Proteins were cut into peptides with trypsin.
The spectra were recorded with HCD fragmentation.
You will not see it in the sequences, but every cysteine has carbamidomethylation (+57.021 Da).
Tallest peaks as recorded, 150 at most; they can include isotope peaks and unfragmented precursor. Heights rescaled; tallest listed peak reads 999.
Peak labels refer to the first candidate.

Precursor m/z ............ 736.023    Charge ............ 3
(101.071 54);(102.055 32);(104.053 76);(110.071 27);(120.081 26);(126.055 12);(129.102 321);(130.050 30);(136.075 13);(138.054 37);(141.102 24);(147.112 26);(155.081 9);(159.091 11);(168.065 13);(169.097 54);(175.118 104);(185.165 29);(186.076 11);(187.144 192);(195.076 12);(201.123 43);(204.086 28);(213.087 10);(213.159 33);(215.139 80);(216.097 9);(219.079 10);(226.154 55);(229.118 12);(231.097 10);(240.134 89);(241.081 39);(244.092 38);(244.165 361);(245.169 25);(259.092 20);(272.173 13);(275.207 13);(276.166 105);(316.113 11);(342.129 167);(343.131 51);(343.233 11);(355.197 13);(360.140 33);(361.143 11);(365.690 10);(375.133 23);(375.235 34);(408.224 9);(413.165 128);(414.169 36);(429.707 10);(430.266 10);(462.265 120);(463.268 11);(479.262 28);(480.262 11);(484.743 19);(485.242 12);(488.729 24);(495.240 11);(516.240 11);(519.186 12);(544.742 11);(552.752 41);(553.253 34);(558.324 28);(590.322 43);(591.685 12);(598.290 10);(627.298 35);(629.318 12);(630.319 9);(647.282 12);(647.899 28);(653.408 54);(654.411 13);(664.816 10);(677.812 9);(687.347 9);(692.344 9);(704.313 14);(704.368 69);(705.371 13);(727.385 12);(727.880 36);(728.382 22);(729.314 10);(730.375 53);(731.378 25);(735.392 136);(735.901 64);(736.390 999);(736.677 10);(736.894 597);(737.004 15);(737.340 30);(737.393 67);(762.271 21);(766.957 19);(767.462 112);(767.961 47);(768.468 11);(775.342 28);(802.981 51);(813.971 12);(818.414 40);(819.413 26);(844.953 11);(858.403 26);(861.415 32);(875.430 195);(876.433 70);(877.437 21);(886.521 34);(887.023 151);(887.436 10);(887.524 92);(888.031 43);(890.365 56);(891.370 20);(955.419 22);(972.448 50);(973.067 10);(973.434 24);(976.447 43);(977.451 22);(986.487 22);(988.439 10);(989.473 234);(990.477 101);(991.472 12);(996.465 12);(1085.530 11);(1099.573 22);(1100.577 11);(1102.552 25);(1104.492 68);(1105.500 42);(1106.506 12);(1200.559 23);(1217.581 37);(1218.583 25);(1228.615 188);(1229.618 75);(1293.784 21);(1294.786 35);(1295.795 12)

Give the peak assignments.
imm(Q) (101.071), imm(M) (104.053), y1 (175.118), a2 (187.144), b2 (215.139), y2 (276.166), b3 (343.233), b7²⁺ (365.690), internal DMQ (375.133), y3 (375.235), y8-NH3²⁺ (429.707), b4 (430.266), y4 (462.265), y4 isotope (463.268), b9²⁺ (495.240), b10²⁺ (552.752), b10²⁺ isotope (553.253), b5 (558.324), y5 (590.322), y12-NH3²⁺ (664.816), y6-NH3 (687.347), y6 (704.368), y6 isotope (705.371), b7 (730.375), b7 isotope (731.378), y7 (818.414), y7 isotope (819.413), y8-NH3 (858.403), b8 (861.415), y8 (875.430), y8 isotope (876.433), y8 2nd isotope (877.437), b9-NH3 (972.448), b9 (989.473), b9 isotope (990.477), b9 2nd isotope (991.472), y18²⁺ (996.465), y10-NH3 (1085.530), y10 (1102.552), b10 (1104.492), b10 isotope (1105.500), b10 2nd isotope (1106.506), b11-NH3 (1200.559), b11 (1217.581), b11 isotope (1218.583)

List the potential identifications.
TLKSQGDMQDLNGNNQSVTR
Confidence in the match: secure

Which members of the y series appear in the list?
y1, y2, y3, y4, y5, y6, y7, y8, y10 and y18.

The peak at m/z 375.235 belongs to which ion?
The ion at m/z 375.235 is y3, corresponding to the last 3 residues (VTR), charge 1+.

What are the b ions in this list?
b2, b3, b4, b5, b7, b8, b9, b10 and b11.